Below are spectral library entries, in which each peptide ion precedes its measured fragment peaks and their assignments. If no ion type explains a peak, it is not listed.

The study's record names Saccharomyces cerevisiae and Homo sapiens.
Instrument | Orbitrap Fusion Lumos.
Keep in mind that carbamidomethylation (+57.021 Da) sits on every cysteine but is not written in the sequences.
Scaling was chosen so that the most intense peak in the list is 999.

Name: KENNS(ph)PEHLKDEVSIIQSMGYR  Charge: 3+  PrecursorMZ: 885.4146
175.12: 179 y1
201.12: 53 internal SI
240.14: 127 b2-H2O
395.21: 75 y3
459.71: 90 b8-H3PO4^2
508.70: 78 b8^2
526.25: 76 y4
555.26: 171 b5-H3PO4
580.30: 55 b10-H3PO4^2
613.28: 298 y5
637.81: 138 b11-H3PO4^2
686.80: 76 b11^2
702.34: 58 b12-H3PO4^2
724.31: 82 y6-NH3
741.34: 473 y6
751.87: 97 b13-H3PO4^2
763.39: 59 y13^2
763.89: 97 y13^2 M+1
781.35: 104 b7-H3PO4
795.38: 81 b14-H3PO4^2
851.92: 53 b15-H3PO4^2
852.43: 84 b15-H3PO4^2 M+1
852.76: 359 precursor-H3PO4^3
854.42: 680 y7
879.33: 69 b7
879.74: 73 precursor-NH3^3
888.46: 69 y15^2
918.41: 125 b8-H3PO4
967.51: 308 y8
1001.51: 158 y17^2
1031.49: 137 b9-H3PO4
1036.52: 128 y9-H2O
1054.54: 999 y9
1129.48: 87 b9
1153.61: 337 y10
1282.65: 305 y11
1397.68: 472 y12
1525.77: 222 y13
Match probability: 99%